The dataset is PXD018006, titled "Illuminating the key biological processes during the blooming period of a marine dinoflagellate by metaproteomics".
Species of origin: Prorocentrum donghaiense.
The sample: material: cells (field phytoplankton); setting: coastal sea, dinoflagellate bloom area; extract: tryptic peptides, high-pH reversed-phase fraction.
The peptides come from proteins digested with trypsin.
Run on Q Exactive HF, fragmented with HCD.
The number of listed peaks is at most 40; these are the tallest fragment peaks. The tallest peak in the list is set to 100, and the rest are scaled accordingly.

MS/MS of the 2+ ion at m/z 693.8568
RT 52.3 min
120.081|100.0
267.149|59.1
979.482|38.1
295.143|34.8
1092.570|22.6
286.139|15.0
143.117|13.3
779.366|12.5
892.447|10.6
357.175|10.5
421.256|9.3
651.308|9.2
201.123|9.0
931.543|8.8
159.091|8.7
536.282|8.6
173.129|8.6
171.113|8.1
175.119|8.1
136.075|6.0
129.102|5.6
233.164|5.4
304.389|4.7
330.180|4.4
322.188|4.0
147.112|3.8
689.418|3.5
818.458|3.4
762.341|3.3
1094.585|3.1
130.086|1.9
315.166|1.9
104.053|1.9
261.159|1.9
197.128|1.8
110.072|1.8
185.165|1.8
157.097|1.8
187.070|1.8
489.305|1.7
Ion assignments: immonium F 120.081, a2 267.149, y8 979.482, b2 295.143, y9 1092.570, y6 779.366, y7 892.447, int LQD 357.175, y3 421.256, y5 651.308, int IS 201.123, y4 536.282, int IS-CO 173.129, y1 175.119, int FI-CO 233.164, y2 322.188, y6-NH3 762.341, int FI 261.159
First choice: FFISLQDDVFR - 99%
Formula: C66H95N15O18; Calculated monoisotopic mass: 1385.6980 Da; Cleavages seen: 9 of 10; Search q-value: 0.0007; Order not fixed by the main ion series: none